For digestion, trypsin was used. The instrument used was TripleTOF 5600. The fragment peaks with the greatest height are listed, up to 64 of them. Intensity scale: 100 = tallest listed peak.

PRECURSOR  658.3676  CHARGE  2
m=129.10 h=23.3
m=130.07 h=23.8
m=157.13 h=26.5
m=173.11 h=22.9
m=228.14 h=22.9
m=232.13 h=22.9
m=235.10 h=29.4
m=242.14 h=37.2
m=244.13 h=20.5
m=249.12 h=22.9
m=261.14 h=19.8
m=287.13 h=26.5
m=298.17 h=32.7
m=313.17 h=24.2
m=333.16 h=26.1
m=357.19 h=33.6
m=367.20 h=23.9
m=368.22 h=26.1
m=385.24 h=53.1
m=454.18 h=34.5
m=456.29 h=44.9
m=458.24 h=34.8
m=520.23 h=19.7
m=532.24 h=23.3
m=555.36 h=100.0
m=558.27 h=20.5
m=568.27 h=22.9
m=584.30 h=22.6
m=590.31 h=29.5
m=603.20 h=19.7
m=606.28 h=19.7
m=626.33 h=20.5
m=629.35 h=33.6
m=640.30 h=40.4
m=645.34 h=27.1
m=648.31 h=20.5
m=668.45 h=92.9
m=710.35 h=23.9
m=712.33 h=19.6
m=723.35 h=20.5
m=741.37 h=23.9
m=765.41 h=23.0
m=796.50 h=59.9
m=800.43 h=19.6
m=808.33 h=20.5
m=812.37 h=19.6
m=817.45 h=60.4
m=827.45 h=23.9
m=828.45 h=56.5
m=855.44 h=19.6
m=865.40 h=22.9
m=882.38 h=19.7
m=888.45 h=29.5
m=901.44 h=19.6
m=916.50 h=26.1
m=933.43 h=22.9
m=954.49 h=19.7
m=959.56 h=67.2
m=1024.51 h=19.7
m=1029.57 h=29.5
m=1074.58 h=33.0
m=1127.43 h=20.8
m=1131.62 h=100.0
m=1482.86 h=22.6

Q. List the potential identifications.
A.
* ALGDYQIVAPIR (confidence 90%)

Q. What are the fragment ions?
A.
555.36,y5
1131.62,y10
668.45,y6
959.56,y8
796.50,y7
456.29,y4
1074.58,y9
157.13,a2
648.31,b6
520.23,b5

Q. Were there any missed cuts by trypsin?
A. No.

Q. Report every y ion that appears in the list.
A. y4, y5, y6, y7, y8, y9 and y10.